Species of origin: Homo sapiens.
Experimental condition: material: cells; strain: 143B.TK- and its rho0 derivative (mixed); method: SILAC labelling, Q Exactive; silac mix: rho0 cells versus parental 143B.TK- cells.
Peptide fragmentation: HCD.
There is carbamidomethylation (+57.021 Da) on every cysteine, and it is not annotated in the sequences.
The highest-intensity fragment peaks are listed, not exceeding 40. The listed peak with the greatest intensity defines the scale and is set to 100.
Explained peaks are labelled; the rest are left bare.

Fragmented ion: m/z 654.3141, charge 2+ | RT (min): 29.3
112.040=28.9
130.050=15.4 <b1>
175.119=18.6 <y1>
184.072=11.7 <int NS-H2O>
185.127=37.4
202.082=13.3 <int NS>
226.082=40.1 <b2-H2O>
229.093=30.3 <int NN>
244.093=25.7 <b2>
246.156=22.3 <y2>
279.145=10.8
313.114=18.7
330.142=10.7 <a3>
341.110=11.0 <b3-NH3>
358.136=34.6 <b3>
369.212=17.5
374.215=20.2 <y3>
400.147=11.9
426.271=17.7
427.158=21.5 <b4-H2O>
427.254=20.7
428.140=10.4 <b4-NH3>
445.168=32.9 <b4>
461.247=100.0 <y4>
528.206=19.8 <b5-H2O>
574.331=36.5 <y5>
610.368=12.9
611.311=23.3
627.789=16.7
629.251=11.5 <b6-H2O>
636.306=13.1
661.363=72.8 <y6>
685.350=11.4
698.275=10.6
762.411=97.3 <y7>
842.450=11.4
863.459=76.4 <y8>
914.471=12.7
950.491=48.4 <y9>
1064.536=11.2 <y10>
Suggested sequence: (+42.01)-SNNSTTSISQAR 0.99
Modifications: acetylation on the N-terminus
Formula: C50H86N18O23
Mass error: +1.8 ppm
Bonds covered: 11 of 11
Source protein: Guanine nucleotide-binding protein G(I)/G(S)/G(O) subunit gamma-4 (GNG4, P50150)
Species: Homo sapiens
Stretches of unproven order: none